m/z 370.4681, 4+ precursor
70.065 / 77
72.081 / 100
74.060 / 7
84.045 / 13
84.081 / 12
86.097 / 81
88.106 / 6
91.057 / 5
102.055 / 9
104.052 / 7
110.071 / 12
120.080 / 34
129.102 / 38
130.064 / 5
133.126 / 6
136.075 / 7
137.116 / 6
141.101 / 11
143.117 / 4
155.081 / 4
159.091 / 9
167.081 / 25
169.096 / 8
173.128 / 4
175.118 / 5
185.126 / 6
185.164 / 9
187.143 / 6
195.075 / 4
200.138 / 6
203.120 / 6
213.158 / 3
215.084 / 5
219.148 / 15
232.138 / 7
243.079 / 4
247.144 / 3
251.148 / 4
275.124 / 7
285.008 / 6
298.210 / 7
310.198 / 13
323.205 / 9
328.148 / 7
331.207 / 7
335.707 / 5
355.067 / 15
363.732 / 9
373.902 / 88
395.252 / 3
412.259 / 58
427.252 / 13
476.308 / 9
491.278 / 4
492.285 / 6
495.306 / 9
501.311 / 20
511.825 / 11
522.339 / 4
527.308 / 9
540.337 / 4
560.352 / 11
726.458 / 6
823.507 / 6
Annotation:
  175.118 y1
  232.138 y2
  331.207 y3
  501.311 y5
  726.458 y7
  363.732 y7(2+)
  823.507 y8
  412.259 y8(2+)
  476.308 y9(2+)
  511.825 y10(2+)
  560.352 y11(2+)
  373.902 y11(3+)
  243.079 b2-18
  102.055 a1
  141.101 int PA-28
  169.096 int PA
  185.164 int LV-28
  200.138 int AK
  213.158 int LV
  323.205 int KPP
  70.065 Imm-P
  72.081 Imm-V
  84.045 Imm-E-18
  84.081 Imm-K-17
  86.097 Imm-L/I
  104.052 Imm-M
Top candidate: EMVPAKPPKGLVGR
Assignment confidence: 99%
Intensity explained: 64%; Protein: 2-hydroxyacyl-CoA lyase 2 (ILVBL, A1L0T0); Location: 222-235; Organism: Homo sapiens; Observed mass: 1477.843 Da

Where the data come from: The analysed material came from Homo sapiens. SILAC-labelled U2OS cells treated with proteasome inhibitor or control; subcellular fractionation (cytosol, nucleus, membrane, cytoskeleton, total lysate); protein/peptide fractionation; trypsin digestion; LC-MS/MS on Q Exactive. Experimental condition: strain: U2OS; material: cells; method: SILAC labelling, Q Exactive. For digestion, trypsin was used. The peptide ions were fragmented by HCD.